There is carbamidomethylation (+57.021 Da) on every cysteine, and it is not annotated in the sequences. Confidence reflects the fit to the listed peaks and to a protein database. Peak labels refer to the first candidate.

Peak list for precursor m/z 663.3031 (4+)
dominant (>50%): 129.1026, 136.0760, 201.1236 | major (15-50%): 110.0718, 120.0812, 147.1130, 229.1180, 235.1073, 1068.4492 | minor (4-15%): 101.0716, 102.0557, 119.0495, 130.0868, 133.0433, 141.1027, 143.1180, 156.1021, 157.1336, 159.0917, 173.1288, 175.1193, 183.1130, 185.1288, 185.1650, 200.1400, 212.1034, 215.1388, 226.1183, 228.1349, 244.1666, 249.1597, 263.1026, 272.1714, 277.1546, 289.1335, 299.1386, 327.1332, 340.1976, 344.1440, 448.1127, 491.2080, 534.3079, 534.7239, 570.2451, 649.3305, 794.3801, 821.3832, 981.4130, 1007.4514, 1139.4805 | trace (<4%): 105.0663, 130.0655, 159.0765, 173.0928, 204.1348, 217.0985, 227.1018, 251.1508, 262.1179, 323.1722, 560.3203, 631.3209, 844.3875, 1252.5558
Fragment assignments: y1 = 147.1130; y4 = 534.3079; y5 = 649.3305; y7 = 821.3832; y8 = 981.4130; y9 = 1068.4492; y9(2+) = 534.7239; y10 = 1139.4805; y10(2+) = 570.2451; y11 = 1252.5558; b2 = 229.1180; b3 = 344.1440; b4 = 491.2080; y1-18 = 129.1026; y1-17 = 130.0868; y5-18 = 631.3209; a2 = 201.1236; int. LA-28 = 157.1336; int. AS = 159.0765; int. LA = 185.1288; int. NP = 212.1034; int. DF-28 = 235.1073; int. YL-28 = 249.1597; int. FN = 262.1179; int. DF = 263.1026; int. YL = 277.1546; int. CK = 289.1335; int. YY-28 = 299.1386; int. YY = 327.1332; int. PNK = 340.1976; int. CGDD = 448.1127; int. PNKQYY = 794.3801; imm Q = 101.0716; imm F = 120.0812; imm C(cam) = 133.0433; imm Y = 136.0760
Potential peptides:
1. DLDFNPNKQYYLASCGDDCKVK | 99%
Calculated mass: 2649.1839 Da
Protein match: EARP and GARP complex-interacting protein 1 (EIPR1, Q53HC9)
Position in protein: 233-254
Observed mass: 2649.183 Da
Stretches of unproven order: D1-L2, N5-Y11, G16-D17, C19-V21

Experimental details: Derived from Homo sapiens. Conditions of this sample: material: peripheral blood mononuclear cells; treatment: inflammatory stimulation; extract: cytoplasmic protein fraction; method: Q Exactive, shotgun LC-MS/MS. The digesting enzyme was trypsin. Note that fragmentation was by HCD.